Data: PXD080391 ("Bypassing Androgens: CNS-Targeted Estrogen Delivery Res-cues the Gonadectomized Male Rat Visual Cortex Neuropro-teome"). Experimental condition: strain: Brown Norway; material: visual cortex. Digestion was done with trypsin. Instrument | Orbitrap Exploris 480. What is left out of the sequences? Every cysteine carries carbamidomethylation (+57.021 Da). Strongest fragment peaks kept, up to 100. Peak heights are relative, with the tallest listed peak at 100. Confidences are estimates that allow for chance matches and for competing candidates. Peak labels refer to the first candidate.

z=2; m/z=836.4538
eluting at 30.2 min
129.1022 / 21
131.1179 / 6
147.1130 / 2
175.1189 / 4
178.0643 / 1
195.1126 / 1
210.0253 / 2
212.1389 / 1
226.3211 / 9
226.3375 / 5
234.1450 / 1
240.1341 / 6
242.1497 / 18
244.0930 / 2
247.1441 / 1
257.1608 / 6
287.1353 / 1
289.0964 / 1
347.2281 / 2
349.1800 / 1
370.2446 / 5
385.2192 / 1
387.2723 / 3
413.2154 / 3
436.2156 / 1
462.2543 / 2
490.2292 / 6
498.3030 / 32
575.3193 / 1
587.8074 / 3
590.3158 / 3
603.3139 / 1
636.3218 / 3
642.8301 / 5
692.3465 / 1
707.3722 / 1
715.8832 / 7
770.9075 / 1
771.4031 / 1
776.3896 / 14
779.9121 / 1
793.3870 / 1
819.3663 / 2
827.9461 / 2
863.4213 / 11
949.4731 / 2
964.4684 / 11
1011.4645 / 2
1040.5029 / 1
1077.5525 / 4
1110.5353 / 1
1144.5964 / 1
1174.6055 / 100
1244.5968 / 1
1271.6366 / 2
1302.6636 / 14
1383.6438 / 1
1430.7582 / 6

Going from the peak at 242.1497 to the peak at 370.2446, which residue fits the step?
The gap equals 128.0949 and corresponds to lysine (K), which has a residue mass of 128.0950.

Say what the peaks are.
175.12 → y1 +R
349.18 → y3 +SS
436.22 → y4 +S
776.39 → y8
863.42 → y9 +S
964.47 → y10 +T
1077.55 → y11 +L
1174.61 → y12 +P
587.81 → y12²⁺
1302.66 → y13 +Q
1430.76 → y14 +K
715.88 → y14²⁺
779.91 → y15²⁺ +Q
242.15 → b2 +LQ
370.24 → b3 +K
498.30 → b4 +Q
642.83 → y13-H2O²⁺
707.37 → y14-NH3²⁺
770.91 → y15-H2O²⁺
771.40 → y15-NH3²⁺
827.95 → parent-NH3²⁺
257.16 → int QK
385.22 → int QKQ

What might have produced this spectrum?
LQKQPLTSPGSVSSSR
Reliability: 99%

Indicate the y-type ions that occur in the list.
y1, y3, y4, y8, y9, y10, y11, y12, y13, y14 and y15.

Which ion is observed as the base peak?
Peak m/z 1174.6055 -> y12: the last 12 residues (PLTSPGSVSSSR), charge 1+.